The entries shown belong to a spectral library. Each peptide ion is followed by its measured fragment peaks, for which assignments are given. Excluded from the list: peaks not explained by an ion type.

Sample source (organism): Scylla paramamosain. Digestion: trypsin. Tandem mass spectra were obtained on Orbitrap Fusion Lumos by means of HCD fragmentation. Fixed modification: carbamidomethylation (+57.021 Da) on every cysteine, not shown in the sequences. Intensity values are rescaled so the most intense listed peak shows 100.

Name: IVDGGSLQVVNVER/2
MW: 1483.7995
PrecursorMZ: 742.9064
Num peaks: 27
101.071 17 Q immonium
102.055 19 E immonium
112.087 10 R-NH3 immonium
158.092 12 y1-NH3
175.119 82 y1
185.165 83 a2
201.123 16 internal-SL
213.160 17 b2
214.119 15 internal-VN
230.077 12 internal-DGG
242.150 11 internal-LQ
287.135 9 y2-NH3
304.161 13 y2
317.109 12 internal-DGGS
403.230 11 y3
500.246 13 y4-NH3
517.272 28 y4
616.340 38 y5
715.409 40 y6
826.442 21 y7-NH3
843.467 52 y7
956.551 26 y8
1043.584 19 y9
1100.605 17 y10
1157.627 64 y11
1272.653 100 y12
1371.724 11 y13
Chance of being right: 99%

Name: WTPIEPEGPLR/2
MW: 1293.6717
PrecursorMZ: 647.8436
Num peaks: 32
102.055 3 E immonium
127.087 9 internal-GP-CO
155.082 3 internal-GP
158.092 3 y1-NH3
159.092 18 W immonium
175.119 17 y1
183.149 51 internal-PI-CO
199.108 3 internal-TP
209.092 4 internal-EP-H2O
211.144 24 internal-PI
227.103 2 internal-EP
260.140 6 a2
268.166 2 internal-GPL
284.124 2 internal-PEG
288.134 4 b2
334.690 5 y6++
340.187 12 internal-PIE
368.230 4 y3-NH3
385.256 3 y3
425.251 7 y4-NH3
442.277 37 y4
494.259 2 internal-PEGPL
571.320 5 y5
650.362 3 y6-H2O
651.346 10 y6-NH3
668.372 100 y6
779.404 11 y7-H2O
797.415 42 y7
910.499 24 y8
990.522 3 y9-NH3
1007.552 62 y9
1108.602 3 y10
Chance of being right: 99%

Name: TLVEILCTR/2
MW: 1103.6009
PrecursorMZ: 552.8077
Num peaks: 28
102.055 3 E immonium
133.043 3 C(cam) immonium
158.092 4 y1-NH3
175.119 16 y1
185.165 4 internal-LV-CO
187.144 100 a2
197.128 6 b2-H2O
201.123 13 internal-VE-CO
213.160 3 internal-LV
215.139 46 b2
225.123 3 internal-EI-H2O
229.118 16 internal-VE
243.134 4 internal-EI
259.140 4 y2-NH3
262.085 3 internal-CT
274.121 3 internal-LC
276.166 6 y2
314.207 5 b3
342.202 5 internal-LVE
419.171 12 y3-NH3
436.197 11 y3
443.251 3 b4
532.254 4 y4-NH3
549.281 26 y4
662.365 40 y5
773.397 7 y6-H2O
791.407 60 y6
890.476 64 y7
Chance of being right: 99%

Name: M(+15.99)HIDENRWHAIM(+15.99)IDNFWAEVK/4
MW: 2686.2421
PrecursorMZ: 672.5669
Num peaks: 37
110.071 69 H immonium
120.081 83 F immonium
129.102 29 y1-H2O
130.086 23 y1-NH3
147.113 43 y1
159.092 100 W immonium
201.087 17 internal-AE
221.103 72 b2-CH4SO
230.077 12 internal-DN
233.132 15 internal-IM(+15.99)-CO
246.181 55 y2
258.124 20 internal-WA
261.127 12 internal-IM(+15.99)
285.102 48 b2
334.155 13 internal-FW
334.188 16 b3-CH4SO
357.213 31 y3-H2O
375.224 15 y3
387.166 34 internal-WAE
398.186 20 b3
412.517 21 b9+++
436.197 13 b10+++
446.261 54 y4
448.198 11 internal-NFW
513.212 11 b4
522.903 15 b12+++
549.745 14 b8++
586.273 33 internal-ENRW
618.272 95 b9++
632.340 48 y5
653.791 65 b10++
710.333 21 b11++
779.409 16 y6
783.850 14 b12++
893.452 16 y7
1008.479 18 y8
1098.478 15 b8
Chance of being right: 99%